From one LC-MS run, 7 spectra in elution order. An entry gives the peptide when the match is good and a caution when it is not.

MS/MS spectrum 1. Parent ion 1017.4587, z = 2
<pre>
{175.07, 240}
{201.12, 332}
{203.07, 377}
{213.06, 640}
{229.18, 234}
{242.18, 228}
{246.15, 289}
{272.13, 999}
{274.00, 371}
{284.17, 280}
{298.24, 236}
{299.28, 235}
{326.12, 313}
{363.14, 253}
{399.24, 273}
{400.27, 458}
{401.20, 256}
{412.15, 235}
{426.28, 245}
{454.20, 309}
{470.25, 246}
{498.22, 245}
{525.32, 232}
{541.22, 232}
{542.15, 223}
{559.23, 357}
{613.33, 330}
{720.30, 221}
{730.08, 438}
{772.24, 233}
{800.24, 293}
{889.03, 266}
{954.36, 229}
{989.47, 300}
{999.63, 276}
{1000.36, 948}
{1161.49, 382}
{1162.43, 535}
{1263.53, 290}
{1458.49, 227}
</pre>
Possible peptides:
#1 GMGESNPVTGN(+0.98)TC(+57.02)DNVKPR, 40%
#2 anything else, 60%
Ions assigned:
<pre>
{175.07, 240} <y1>
{201.12, 332} <none>
{203.07, 377} <none>
{213.06, 640} <none>
{229.18, 234} <none>
{242.18, 228} <none>
{246.15, 289} <b3>
{272.13, 999} <y2>
{274.00, 371} <none>
{284.17, 280} <none>
{298.24, 236} <none>
{299.28, 235} <none>
{326.12, 313} <none>
{363.14, 253} <none>
{399.24, 273} <none>
{400.27, 458} <y3>
{401.20, 256} <none>
{412.15, 235} <none>
{426.28, 245} <none>
{454.20, 309} <none>
{470.25, 246} <none>
{498.22, 245} <none>
{525.32, 232} <none>
{541.22, 232} <none>
{542.15, 223} <none>
{559.23, 357} <b6-NH3>
{613.33, 330} <y5>
{720.30, 221} <none>
{730.08, 438} <y13 2+>
{772.24, 233} <b8>
{800.24, 293} <none>
{889.03, 266} <none>
{954.36, 229} <none>
{989.47, 300} <y8>
{999.63, 276} <none>
{1000.36, 948} <none>
{1161.49, 382} <y10>
{1162.43, 535} <none>
{1263.53, 290} <none>
{1458.49, 227} <none>
</pre>

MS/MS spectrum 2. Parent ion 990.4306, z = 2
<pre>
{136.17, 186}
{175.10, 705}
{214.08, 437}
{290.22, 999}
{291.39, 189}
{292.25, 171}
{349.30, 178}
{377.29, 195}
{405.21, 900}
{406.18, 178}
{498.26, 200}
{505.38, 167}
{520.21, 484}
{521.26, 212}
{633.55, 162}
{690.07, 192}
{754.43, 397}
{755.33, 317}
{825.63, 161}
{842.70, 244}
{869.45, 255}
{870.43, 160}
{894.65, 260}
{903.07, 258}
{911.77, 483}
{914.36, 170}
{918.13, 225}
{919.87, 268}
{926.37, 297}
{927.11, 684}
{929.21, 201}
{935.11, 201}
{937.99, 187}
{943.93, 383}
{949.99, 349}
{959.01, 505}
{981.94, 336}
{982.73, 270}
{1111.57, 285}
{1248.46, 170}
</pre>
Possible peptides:
#1 AAAYQQVHNAGDAYN(+0.98)DDR, 98%
Share of listed intensity explained: 48%
Source protein: Uncharacterized protein (SPN3US_0078, G5DEH1)
Ions assigned:
<pre>
{136.17, 186} <Y immonium>
{175.10, 705} <y1>
{214.08, 437} <b3>
{290.22, 999} <y2>
{291.39, 189} <none>
{292.25, 171} <none>
{349.30, 178} <a4>
{377.29, 195} <b4>
{405.21, 900} <y3>
{406.18, 178} <y3 13C>
{498.26, 200} <none>
{505.38, 167} <b5>
{520.21, 484} <y4>
{521.26, 212} <y4 13C>
{633.55, 162} <none>
{690.07, 192} <none>
{754.43, 397} <y6>
{755.33, 317} <none>
{825.63, 161} <none>
{842.70, 244} <none>
{869.45, 255} <b8 or y7>
{870.43, 160} <none>
{894.65, 260} <none>
{903.07, 258} <none>
{911.77, 483} <none>
{914.36, 170} <none>
{918.13, 225} <none>
{919.87, 268} <none>
{926.37, 297} <y8>
{927.11, 684} <none>
{929.21, 201} <none>
{935.11, 201} <none>
{937.99, 187} <none>
{943.93, 383} <none>
{949.99, 349} <none>
{959.01, 505} <none>
{981.94, 336} <none>
{982.73, 270} <none>
{1111.57, 285} <b11>
{1248.46, 170} <y11>
</pre>

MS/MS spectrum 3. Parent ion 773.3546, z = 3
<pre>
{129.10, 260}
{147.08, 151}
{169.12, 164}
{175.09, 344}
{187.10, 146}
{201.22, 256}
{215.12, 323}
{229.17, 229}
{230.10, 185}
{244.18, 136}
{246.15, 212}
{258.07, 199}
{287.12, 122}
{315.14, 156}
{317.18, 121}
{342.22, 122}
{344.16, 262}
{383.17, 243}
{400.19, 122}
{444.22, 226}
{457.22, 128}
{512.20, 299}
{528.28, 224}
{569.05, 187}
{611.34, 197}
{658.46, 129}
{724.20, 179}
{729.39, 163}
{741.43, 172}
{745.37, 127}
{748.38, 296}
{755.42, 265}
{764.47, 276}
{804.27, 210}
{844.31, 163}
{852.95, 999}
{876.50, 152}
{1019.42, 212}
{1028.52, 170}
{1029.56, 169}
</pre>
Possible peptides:
#1 VDLDGNPC(+57.02)GELEE(+14.02)QHVEHAR, 55%
#2 VDLDGNPC(+57.02)GE(+14.02)LEEQHVEHAR, 15%
#3 VDLDGNPC(+57.02)GELE(+14.02)EQHVEHAR, 15%
Localization is not certain.
Ions assigned (top candidate):
<pre>
{129.10, 260} <none>
{147.08, 151} <none>
{169.12, 164} <none>
{175.09, 344} <y1>
{187.10, 146} <a2>
{201.22, 256} <none>
{215.12, 323} <b2>
{229.17, 229} <none>
{230.10, 185} <none>
{244.18, 136} <none>
{246.15, 212} <y2>
{258.07, 199} <none>
{287.12, 122} <none>
{315.14, 156} <none>
{317.18, 121} <none>
{342.22, 122} <none>
{344.16, 262} <none>
{383.17, 243} <y3>
{400.19, 122} <none>
{444.22, 226} <none>
{457.22, 128} <none>
{512.20, 299} <y4>
{528.28, 224} <none>
{569.05, 187} <y14 3+>
{611.34, 197} <y5>
{658.46, 129} <none>
{724.20, 179} <y12 2+>
{729.39, 163} <none>
{741.43, 172} <none>
{745.37, 127} <none>
{748.38, 296} <y6>
{755.42, 265} <none>
{764.47, 276} <none>
{804.27, 210} <y13 2+>
{844.31, 163} <none>
{852.95, 999} <y14 2+>
{876.50, 152} <y7>
{1019.42, 212} <y8>
{1028.52, 170} <none>
{1029.56, 169} <none>
</pre>

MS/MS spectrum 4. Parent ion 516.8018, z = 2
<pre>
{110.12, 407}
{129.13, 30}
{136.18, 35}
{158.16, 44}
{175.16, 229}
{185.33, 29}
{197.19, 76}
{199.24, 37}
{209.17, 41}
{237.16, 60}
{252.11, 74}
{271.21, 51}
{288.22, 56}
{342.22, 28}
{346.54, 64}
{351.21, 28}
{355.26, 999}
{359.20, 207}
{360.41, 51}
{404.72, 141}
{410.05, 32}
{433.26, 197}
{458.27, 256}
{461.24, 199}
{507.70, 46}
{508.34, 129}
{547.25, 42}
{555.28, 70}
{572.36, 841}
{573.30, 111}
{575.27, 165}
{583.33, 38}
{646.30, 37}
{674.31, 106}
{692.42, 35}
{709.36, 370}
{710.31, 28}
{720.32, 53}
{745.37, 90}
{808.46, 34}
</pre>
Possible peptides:
#1 (-18.01)-ELVHNVALR, 70%
#2 anything else, 30%
Ions assigned:
<pre>
{110.12, 407} <H immonium>
{129.13, 30} <none>
{136.18, 35} <none>
{158.16, 44} <y1-NH3>
{175.16, 229} <y1>
{185.33, 29} <none>
{197.19, 76} <a2>
{199.24, 37} <none>
{209.17, 41} <none>
{237.16, 60} <none>
{252.11, 74} <none>
{271.21, 51} <y2-NH3>
{288.22, 56} <y2>
{342.22, 28} <y3-NH3>
{346.54, 64} <none>
{351.21, 28} <none>
{355.26, 999} <y6 2+>
{359.20, 207} <y3>
{360.41, 51} <none>
{404.72, 141} <y7 2+>
{410.05, 32} <none>
{433.26, 197} <a4>
{458.27, 256} <y4>
{461.24, 199} <b4>
{507.70, 46} <none>
{508.34, 129} <none>
{547.25, 42} <a5>
{555.28, 70} <y5-NH3>
{572.36, 841} <y5>
{573.30, 111} <y5 13C>
{575.27, 165} <b5>
{583.33, 38} <none>
{646.30, 37} <a6>
{674.31, 106} <b6>
{692.42, 35} <y6-NH3>
{709.36, 370} <y6>
{710.31, 28} <y6 13C>
{720.32, 53} <none>
{745.37, 90} <b7>
{808.46, 34} <y7>
</pre>

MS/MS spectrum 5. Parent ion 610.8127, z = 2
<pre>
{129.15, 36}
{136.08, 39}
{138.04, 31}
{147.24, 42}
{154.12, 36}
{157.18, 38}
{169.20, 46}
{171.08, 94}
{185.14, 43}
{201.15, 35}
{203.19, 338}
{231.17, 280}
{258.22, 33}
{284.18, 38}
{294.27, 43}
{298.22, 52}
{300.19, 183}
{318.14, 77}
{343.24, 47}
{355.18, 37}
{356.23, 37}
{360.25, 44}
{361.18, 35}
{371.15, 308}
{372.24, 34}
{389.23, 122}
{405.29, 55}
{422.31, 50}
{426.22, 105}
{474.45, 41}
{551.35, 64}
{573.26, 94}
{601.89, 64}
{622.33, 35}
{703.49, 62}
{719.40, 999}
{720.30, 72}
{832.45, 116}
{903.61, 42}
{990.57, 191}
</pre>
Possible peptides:
#1 SE(+14.02)SAIPAEQFK, 90%
Share of listed intensity explained: 76%
Ions assigned:
<pre>
{129.15, 36} <y1-H2O>
{136.08, 39} <none>
{138.04, 31} <none>
{147.24, 42} <y1>
{154.12, 36} <none>
{157.18, 38} <none>
{169.20, 46} <none>
{171.08, 94} <none>
{185.14, 43} <none>
{201.15, 35} <none>
{203.19, 338} <a2>
{231.17, 280} <b2>
{258.22, 33} <none>
{284.18, 38} <none>
{294.27, 43} <y2>
{298.22, 52} <none>
{300.19, 183} <b3-H2O>
{318.14, 77} <b3>
{343.24, 47} <none>
{355.18, 37} <none>
{356.23, 37} <none>
{360.25, 44} <y6 2+>
{361.18, 35} <none>
{371.15, 308} <b4-H2O>
{372.24, 34} <none>
{389.23, 122} <b4>
{405.29, 55} <y3-NH3>
{422.31, 50} <y3>
{426.22, 105} <none>
{474.45, 41} <none>
{551.35, 64} <y4>
{573.26, 94} <none>
{601.89, 64} <prec-H2O 2+>
{622.33, 35} <y5>
{703.49, 62} <none>
{719.40, 999} <y6>
{720.30, 72} <y6 13C>
{832.45, 116} <y7>
{903.61, 42} <y8>
{990.57, 191} <y9>
</pre>

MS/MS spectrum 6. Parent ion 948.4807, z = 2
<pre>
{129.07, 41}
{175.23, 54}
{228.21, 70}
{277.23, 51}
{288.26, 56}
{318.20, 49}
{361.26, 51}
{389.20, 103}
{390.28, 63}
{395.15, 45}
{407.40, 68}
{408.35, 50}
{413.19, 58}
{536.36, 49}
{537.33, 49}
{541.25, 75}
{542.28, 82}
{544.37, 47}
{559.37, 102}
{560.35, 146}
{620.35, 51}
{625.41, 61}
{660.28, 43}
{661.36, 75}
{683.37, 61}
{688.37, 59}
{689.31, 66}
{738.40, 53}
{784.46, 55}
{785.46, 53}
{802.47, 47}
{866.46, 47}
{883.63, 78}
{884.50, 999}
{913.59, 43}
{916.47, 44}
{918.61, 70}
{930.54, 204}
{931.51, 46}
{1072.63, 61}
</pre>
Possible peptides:
#1 VQNAM(+15.99)YTASQQIQQIR with an M+1 precursor, 99%
Share of listed intensity explained: 18%
Ions assigned:
<pre>
{129.07, 41} <none>
{175.23, 54} <y1>
{228.21, 70} <b2>
{277.23, 51} <none>
{288.26, 56} <y2>
{318.20, 49} <none>
{361.26, 51} <none>
{389.20, 103} <none>
{390.28, 63} <none>
{395.15, 45} <b4-H2O>
{407.40, 68} <none>
{408.35, 50} <none>
{413.19, 58} <b4>
{536.36, 49} <y9 2+>
{537.33, 49} <none>
{541.25, 75} <none>
{542.28, 82} <b5-H2O>
{544.37, 47} <y4>
{559.37, 102} <none>
{560.35, 146} <b5>
{620.35, 51} <none>
{625.41, 61} <none>
{660.28, 43} <none>
{661.36, 75} <none>
{683.37, 61} <none>
{688.37, 59} <none>
{689.31, 66} <none>
{738.40, 53} <none>
{784.46, 55} <none>
{785.46, 53} <none>
{802.47, 47} <none>
{866.46, 47} <none>
{883.63, 78} <none>
{884.50, 999} <none>
{913.59, 43} <y7>
{916.47, 44} <none>
{918.61, 70} <none>
{930.54, 204} <none>
{931.51, 46} <none>
{1072.63, 61} <none>
</pre>

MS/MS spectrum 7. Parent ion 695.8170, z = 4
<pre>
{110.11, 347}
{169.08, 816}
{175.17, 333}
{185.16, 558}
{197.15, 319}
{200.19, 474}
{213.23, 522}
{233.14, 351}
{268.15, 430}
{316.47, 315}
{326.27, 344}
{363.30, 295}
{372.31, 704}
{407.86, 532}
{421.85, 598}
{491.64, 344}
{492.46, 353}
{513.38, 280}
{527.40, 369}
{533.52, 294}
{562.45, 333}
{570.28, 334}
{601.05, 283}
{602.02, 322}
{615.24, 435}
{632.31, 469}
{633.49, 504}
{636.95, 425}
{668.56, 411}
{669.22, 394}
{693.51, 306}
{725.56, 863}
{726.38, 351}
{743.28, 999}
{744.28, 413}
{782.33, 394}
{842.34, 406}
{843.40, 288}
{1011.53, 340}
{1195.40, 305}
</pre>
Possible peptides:
#1 TMSHAAQVASAM(+31.99)ILAAAGHEDDFM(+15.99)TR, 20%
#2 TM(+31.99)SHAAQVASAMILAAAGHEDDFM(+15.99)TR, 10%
#3 anything else, 70%
Localization is not certain.
Ions assigned (top candidate):
<pre>
{110.11, 347} <H immonium>
{169.08, 816} <none>
{175.17, 333} <y1>
{185.16, 558} <none>
{197.15, 319} <none>
{200.19, 474} <none>
{213.23, 522} <none>
{233.14, 351} <b2>
{268.15, 430} <none>
{316.47, 315} <none>
{326.27, 344} <none>
{363.30, 295} <none>
{372.31, 704} <none>
{407.86, 532} <none>
{421.85, 598} <none>
{491.64, 344} <none>
{492.46, 353} <none>
{513.38, 280} <none>
{527.40, 369} <none>
{533.52, 294} <y8 2+>
{562.45, 333} <y9 2+>
{570.28, 334} <y4>
{601.05, 283} <b12-H2O 2+>
{602.02, 322} <none>
{615.24, 435} <none>
{632.31, 469} <none>
{633.49, 504} <y11 2+>
{636.95, 425} <none>
{668.56, 411} <none>
{669.22, 394} <none>
{693.51, 306} <none>
{725.56, 863} <y13 2+>
{726.38, 351} <none>
{743.28, 999} <none>
{744.28, 413} <none>
{782.33, 394} <none>
{842.34, 406} <none>
{843.40, 288} <none>
{1011.53, 340} <none>
{1195.40, 305} <none>
</pre>

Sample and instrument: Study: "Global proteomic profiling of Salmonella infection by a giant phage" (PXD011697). Organism(s): Salmonella phage SPN3US. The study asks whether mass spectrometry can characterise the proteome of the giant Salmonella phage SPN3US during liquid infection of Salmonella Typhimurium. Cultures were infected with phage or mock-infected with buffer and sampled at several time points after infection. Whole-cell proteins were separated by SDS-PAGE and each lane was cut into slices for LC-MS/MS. Conditions of this sample: material: cells; medium: M9CA medium with glucose. Digestion was done with trypsin. What were the spectra measured on? Orbitrap Fusion Lumos. Low-resolution MS/MS; allow 0.5 m/z on fragment masses.